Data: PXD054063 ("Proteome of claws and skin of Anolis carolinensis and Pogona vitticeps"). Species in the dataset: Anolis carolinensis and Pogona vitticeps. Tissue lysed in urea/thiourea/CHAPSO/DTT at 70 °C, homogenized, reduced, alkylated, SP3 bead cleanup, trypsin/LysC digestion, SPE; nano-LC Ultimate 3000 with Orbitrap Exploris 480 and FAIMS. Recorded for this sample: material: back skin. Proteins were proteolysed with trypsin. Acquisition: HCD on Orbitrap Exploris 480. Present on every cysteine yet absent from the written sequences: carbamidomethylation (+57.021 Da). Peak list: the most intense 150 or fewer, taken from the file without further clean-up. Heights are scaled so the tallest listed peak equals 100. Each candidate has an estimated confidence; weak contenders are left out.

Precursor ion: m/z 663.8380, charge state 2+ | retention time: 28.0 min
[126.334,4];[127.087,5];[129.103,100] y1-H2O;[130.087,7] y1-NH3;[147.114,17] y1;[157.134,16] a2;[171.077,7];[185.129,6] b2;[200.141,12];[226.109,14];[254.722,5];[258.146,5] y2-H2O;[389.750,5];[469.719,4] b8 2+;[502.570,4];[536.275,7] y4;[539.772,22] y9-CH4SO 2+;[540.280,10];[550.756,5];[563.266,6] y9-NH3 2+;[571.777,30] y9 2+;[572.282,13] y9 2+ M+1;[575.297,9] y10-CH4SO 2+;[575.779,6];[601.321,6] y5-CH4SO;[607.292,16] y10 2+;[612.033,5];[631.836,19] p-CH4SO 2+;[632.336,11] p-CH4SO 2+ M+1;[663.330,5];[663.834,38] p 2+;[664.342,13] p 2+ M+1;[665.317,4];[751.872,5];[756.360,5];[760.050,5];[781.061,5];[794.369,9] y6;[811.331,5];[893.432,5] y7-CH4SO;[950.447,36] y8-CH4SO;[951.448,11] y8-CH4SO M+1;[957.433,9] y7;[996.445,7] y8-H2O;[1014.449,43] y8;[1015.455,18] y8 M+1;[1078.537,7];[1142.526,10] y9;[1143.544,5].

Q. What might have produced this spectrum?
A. LAKGYEEM[Oxidation]LEK
Reliability: very high, 99%

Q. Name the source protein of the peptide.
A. Alpha-fetoprotein-like (LOC110089918, A0A6J0V7Y0, Pogona vitticeps), residues 376 to 386.

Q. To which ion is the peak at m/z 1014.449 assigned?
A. Ion: y8. m/z: 1014.449. Corresponds to the last 8 residues (GYEEMLEK), charge 1+.

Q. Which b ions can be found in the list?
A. b2 and b8.

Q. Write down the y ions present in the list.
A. y1, y4, y6, y7, y8, y9 and y10.